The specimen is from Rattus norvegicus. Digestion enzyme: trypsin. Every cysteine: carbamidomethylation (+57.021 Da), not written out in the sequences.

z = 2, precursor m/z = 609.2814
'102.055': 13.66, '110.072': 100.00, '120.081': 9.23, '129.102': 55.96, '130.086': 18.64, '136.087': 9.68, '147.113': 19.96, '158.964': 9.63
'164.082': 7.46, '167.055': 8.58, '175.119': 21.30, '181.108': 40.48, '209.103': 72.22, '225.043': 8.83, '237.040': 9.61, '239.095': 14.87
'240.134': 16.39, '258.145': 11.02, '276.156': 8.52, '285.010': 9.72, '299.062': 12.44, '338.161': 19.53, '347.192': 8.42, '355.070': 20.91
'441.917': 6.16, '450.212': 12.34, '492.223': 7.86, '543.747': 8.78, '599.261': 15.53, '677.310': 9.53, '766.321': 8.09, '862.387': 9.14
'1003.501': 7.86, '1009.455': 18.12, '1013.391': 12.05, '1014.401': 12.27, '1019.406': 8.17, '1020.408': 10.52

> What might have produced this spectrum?
HAFGQGGSEAEK [0.99]

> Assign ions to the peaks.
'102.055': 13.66 imm E, '110.072': 100.00 imm H, '120.081': 9.23 imm F, '129.102': 55.96 y1-H2O, '130.086': 18.64 y1-NH3, '136.087': 9.68 unassigned, '147.113': 19.96 y1, '158.964': 9.63 unassigned
'164.082': 7.46 unassigned, '167.055': 8.58 unassigned, '175.119': 21.30 unassigned, '181.108': 40.48 a2, '209.103': 72.22 b2, '225.043': 8.83 unassigned, '237.040': 9.61 unassigned, '239.095': 14.87 unassigned
'240.134': 16.39 unassigned, '258.145': 11.02 y2-H2O, '276.156': 8.52 y2, '285.010': 9.72 unassigned, '299.062': 12.44 unassigned, '338.161': 19.53 b3-H2O, '347.192': 8.42 y3, '355.070': 20.91 unassigned
'441.917': 6.16 unassigned, '450.212': 12.34 unassigned, '492.223': 7.86 unassigned, '543.747': 8.78 unassigned, '599.261': 15.53 unassigned, '677.310': 9.53 y7, '766.321': 8.09 unassigned, '862.387': 9.14 y9
'1003.501': 7.86 unassigned, '1009.455': 18.12 y10, '1013.391': 12.05 unassigned, '1014.401': 12.27 unassigned, '1019.406': 8.17 unassigned, '1020.408': 10.52 unassigned

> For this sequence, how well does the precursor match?
The theoretical m/z is 609.2809, which gives an error of +0.8 ppm.

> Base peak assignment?
m/z 110.072 corresponds to imm H, i.e. the immonium ion of histidine.

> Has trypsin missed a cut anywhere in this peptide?
Count: 0.